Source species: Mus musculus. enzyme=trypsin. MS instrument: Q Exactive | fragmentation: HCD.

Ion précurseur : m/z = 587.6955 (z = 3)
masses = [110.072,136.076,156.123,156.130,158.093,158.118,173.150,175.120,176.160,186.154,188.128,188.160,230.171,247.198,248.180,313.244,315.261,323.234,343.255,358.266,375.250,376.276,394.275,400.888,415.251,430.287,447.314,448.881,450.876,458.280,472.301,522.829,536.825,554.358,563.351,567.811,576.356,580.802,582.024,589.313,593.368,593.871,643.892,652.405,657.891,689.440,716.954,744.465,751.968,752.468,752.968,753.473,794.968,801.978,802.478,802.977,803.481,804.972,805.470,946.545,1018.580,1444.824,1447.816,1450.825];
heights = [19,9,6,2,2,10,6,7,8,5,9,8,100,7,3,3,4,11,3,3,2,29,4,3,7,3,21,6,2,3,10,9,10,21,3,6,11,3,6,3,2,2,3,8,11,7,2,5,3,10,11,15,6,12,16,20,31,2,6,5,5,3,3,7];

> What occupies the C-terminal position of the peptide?
Lysine, i.e. K.

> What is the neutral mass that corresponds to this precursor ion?
It comes to 1760.065 Da, via (m/z − 1.00728) × 3.

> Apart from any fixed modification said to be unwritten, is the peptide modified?
Reportable modification: yes; a TMT 6/10/11-plex tag on the N-terminus, succinylation on K1, a TMT 6/10/11-plex tag on K2 and a TMT 6/10/11-plex tag on K8.

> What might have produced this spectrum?
(tmt)-K(succ)K(tmt)QELEAK(tmt) (fairly confident)

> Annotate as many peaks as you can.
230.171 cleaved tag, 358.266 y1-H2O, 376.276 y1, 430.287 a1, 447.314 y2, 458.280 b1, 472.301 b3++, 536.825 b4++, 576.356 y3, 582.024 p-NH3+++, 593.368 b5++, 593.871 b5++ 13C, 643.892 y7-NH3++, 652.405 y7++, 657.891 b6++, 689.440 y4, 946.545 y6

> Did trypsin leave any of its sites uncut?
1, on the C-terminal side of K2.

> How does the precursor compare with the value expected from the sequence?
Using the theoretical m/z of 587.6957, one obtains an error of -0.3 ppm.

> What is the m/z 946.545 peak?
Ion: y6. m/z: 946.545. Corresponds to the last 6 residues (QELEAK), charge 1+.